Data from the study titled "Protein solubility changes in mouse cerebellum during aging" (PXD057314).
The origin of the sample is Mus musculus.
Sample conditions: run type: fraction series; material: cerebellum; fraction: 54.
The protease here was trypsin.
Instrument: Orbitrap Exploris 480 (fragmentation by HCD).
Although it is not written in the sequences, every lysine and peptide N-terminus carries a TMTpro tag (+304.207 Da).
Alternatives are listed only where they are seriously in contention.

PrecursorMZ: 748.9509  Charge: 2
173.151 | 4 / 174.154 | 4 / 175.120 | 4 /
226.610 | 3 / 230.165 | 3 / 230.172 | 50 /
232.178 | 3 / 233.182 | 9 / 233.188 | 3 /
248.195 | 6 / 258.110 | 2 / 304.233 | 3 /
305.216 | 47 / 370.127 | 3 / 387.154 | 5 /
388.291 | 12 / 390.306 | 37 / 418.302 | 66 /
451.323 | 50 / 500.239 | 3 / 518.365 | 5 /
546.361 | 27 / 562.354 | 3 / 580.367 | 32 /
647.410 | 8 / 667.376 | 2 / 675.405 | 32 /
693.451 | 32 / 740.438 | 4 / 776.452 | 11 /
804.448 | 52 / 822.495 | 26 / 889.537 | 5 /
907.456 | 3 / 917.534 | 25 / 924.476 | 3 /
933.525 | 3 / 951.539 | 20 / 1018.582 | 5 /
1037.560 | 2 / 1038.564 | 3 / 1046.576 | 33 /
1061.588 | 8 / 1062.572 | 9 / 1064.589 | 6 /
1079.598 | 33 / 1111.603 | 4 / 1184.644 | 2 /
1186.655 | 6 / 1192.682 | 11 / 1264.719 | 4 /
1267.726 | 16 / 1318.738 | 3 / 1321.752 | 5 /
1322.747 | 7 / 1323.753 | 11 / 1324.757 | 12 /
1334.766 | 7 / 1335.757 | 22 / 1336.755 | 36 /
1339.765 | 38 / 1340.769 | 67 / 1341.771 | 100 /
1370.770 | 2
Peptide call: LQEELEK
Match confidence: low
Not ruled out: IQEELEK (very low)
The I/L forms fit the peaks equally well.
What each peak is (first sequence): 451.323 y1, 580.367 y2, 693.451 y3, 822.495 y4, 951.539 y5, 1079.598 y6, 418.302 b1, 546.361 b2, 675.405 b3, 804.448 b4, 917.534 b5, 1046.576 b6, 562.354 y2-H2O, 933.525 y5-H2O, 1061.588 y6-H2O, 1062.572 y6-NH3, 390.306 a1, 518.365 a2, 647.410 a3, 776.452 a4, 889.537 a5, 1018.582 a6, 740.438 p-NH3^2+, 258.110 internal-QE, 387.154 internal-QEE, 500.239 internal-QEEL, 305.216 tag ion